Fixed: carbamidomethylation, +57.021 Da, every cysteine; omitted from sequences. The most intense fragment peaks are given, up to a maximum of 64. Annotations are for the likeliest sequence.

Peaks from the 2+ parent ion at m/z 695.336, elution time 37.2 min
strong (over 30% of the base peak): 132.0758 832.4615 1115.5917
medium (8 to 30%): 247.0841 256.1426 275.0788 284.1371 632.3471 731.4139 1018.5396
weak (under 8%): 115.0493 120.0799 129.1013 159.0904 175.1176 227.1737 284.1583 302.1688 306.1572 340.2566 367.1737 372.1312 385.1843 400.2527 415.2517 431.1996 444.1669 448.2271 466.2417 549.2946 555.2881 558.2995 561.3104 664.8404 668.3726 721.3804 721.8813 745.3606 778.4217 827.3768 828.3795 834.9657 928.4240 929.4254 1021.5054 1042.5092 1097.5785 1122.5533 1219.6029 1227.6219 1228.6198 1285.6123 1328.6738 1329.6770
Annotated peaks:
| m/z | ion |
|---|---|
| 175.1176 | y1 |
| 448.2271 | y3 |
| 561.3104 | y4 |
| 632.3471 | y5 |
| 731.4139 | y6 |
| 832.4615 | y7 |
| 1018.5396 | y8 |
| 1115.5917 | y9 |
| 558.2995 | y9^2+ |
| 275.0788 | b2 |
| 372.1312 | b3 |
| 431.1996 | y3-NH3 |
| 1097.5785 | y9-H2O |
| 549.2946 | y9-H2O^2+ |
| 247.0841 | a2 |
| 256.1426 | int(PW-CO) |
| 284.1371 | int(PW) |
| 367.1737 | int(PWT-H2O) |
| 385.1843 | int(PWT) |
| 444.1669 | int(CPW) |
| 555.2881 | int(PWTVA) |
| 668.3726 | int(PWTVAL) |
| 159.0904 | imm W |
Match: NCPWTVALWSR (confident)
Modifications: only the fixed ones; Share of listed intensity explained: 67%; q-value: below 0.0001

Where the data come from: The sample was sourced from Homo sapiens. The study asks how cells balance plasma membrane budding and late endosome fusion in extracellular vesicle release, following up a CRISPRa screen that identified MARCKSL1 as a regulator of CD63 surface display. These runs are gel bands from TurboID proximity biotinylation pull-downs used to find MARCKSL1 interaction partners in human cells. Peptides were produced with trypsin as the protease. Fragment ions were generated by HCD.